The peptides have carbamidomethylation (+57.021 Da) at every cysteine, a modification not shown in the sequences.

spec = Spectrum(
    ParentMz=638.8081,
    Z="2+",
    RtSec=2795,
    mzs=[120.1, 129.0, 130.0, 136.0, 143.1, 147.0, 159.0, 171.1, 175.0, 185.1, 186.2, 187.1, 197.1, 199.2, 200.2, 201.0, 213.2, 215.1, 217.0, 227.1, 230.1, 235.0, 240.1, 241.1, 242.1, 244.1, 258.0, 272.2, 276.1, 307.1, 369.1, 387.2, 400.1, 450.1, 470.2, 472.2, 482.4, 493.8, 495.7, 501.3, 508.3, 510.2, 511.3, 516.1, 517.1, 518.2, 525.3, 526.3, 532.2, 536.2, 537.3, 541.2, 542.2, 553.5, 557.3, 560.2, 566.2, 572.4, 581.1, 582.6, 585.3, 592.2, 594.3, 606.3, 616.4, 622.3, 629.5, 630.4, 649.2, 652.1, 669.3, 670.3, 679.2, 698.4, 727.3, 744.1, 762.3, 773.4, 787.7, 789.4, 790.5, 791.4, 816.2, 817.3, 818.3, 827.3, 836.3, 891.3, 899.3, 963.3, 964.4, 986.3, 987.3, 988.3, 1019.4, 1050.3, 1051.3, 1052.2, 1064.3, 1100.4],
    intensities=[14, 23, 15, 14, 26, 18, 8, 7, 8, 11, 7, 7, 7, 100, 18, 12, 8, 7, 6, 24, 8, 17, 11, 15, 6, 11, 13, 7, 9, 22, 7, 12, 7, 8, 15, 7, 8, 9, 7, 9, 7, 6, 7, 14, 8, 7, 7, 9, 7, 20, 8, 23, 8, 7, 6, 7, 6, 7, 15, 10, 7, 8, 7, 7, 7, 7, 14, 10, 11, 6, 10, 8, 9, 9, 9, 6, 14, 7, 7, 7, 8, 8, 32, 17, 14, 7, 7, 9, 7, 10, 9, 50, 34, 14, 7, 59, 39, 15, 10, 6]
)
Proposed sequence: IISM(ox)FQAYCK
Confidence: 99%
Modified residues: oxidation on M4 | Monoisotopic mass: 1275.5992 Da | Cleavages seen: 8 of 9 | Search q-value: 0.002 | Order not fixed by the main ion series: none
Peak annotations: 199.2 (a2) | 1050.3 (y8) | 1051.3 (y8 13C) | 816.2 (y6) | 227.1 (b2) | 129.0 (y1-18) | 541.2 (y4) | 307.1 (y2) | 147.0 (y1) | 817.3 (y6 13C) | 470.2 (y3) | 136.0 (imm. Y) | 120.1 (imm. F) | 963.3 (y7) | 669.3 (y5) | 542.2 (y4 13C) | 789.4 (b7-18) | 652.1 (y5-17)

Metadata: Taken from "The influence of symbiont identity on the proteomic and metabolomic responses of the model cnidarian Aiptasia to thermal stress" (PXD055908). The sample material stems from Exaiptasia diaphana. The sample: material: host tissue fraction (symbionts removed). The proteins underwent trypsin digestion. Measured on Orbitrap Fusion Lumos (HCD). The fragment scans are low resolution (about ±0.5 m/z).